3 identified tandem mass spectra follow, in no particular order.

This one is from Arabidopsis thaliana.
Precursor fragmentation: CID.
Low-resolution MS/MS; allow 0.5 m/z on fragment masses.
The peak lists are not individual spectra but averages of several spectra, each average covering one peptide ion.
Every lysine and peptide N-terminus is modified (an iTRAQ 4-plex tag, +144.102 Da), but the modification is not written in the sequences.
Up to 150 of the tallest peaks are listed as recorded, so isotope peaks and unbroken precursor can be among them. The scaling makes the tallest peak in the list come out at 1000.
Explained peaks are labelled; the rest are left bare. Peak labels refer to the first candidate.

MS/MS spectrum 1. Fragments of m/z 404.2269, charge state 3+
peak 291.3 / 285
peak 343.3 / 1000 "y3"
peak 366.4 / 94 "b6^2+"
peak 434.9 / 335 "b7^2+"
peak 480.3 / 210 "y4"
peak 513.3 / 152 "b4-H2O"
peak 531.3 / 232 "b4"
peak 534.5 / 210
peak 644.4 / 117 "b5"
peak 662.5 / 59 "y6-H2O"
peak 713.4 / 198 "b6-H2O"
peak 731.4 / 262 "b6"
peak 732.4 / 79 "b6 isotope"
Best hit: EGISISHPAR, 0.90

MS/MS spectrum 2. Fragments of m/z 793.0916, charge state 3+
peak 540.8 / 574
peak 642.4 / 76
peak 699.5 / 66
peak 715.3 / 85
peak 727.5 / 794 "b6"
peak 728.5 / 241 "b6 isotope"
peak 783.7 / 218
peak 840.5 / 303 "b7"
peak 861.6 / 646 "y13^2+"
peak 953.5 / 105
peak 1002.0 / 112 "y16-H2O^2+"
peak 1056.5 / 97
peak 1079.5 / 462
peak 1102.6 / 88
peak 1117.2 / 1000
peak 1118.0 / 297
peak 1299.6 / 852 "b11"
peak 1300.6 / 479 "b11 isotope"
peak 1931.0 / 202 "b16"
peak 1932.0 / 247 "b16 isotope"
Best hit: VIVEAALNTEDPQYQDKR, 0.90

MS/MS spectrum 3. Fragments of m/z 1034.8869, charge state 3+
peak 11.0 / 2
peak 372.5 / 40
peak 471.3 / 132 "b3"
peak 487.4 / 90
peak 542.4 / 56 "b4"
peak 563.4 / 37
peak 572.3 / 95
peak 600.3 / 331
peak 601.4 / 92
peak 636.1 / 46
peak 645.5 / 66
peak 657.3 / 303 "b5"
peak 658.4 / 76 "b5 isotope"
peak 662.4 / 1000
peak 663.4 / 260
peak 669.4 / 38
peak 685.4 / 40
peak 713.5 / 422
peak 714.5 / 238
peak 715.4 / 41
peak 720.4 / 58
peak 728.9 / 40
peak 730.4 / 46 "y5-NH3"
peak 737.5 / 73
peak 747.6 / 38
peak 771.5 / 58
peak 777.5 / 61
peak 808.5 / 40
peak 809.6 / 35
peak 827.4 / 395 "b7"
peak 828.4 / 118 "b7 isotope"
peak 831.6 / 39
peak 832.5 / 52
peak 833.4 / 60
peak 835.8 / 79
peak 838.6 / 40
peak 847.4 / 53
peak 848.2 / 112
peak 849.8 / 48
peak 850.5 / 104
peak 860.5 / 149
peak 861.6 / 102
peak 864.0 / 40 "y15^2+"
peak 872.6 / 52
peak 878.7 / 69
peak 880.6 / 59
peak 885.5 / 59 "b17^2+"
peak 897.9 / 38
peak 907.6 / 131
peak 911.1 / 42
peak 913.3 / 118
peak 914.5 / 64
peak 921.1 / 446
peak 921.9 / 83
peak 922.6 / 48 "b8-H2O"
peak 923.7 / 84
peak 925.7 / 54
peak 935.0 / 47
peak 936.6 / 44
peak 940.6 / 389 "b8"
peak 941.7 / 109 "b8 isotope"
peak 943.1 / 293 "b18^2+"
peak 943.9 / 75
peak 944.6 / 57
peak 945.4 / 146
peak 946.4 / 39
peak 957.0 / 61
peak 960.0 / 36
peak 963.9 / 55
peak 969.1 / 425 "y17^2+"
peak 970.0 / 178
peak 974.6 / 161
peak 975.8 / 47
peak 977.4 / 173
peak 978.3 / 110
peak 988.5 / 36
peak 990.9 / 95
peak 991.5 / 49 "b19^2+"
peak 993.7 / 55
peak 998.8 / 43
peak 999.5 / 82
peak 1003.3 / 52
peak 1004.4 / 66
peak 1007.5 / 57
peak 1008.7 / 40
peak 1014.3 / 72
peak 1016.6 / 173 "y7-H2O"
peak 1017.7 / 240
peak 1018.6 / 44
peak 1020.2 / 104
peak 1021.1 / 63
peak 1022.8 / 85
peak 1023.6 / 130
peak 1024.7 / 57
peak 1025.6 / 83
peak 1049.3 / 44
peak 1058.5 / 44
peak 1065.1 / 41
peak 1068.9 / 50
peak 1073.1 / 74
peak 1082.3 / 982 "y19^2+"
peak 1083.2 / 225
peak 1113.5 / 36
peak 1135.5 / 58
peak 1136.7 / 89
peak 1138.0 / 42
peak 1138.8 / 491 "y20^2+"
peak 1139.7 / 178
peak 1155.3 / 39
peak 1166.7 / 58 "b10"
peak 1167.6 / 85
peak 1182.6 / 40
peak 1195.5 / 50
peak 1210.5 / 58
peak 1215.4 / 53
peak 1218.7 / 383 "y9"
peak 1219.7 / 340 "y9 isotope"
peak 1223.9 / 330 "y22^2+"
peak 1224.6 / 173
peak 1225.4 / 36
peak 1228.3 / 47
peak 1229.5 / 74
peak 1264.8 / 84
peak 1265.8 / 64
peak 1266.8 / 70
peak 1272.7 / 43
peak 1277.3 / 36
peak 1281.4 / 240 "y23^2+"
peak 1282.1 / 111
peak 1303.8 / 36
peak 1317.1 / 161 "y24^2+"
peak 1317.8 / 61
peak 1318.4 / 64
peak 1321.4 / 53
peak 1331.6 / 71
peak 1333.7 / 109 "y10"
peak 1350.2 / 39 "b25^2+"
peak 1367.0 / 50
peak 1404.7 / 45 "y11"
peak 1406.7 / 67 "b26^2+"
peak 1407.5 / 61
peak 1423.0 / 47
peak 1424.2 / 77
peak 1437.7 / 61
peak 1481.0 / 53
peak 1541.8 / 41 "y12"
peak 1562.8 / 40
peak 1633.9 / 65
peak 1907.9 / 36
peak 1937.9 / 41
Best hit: LNVADGIIPEPLGGAHADPSWTSQQIK, 0.99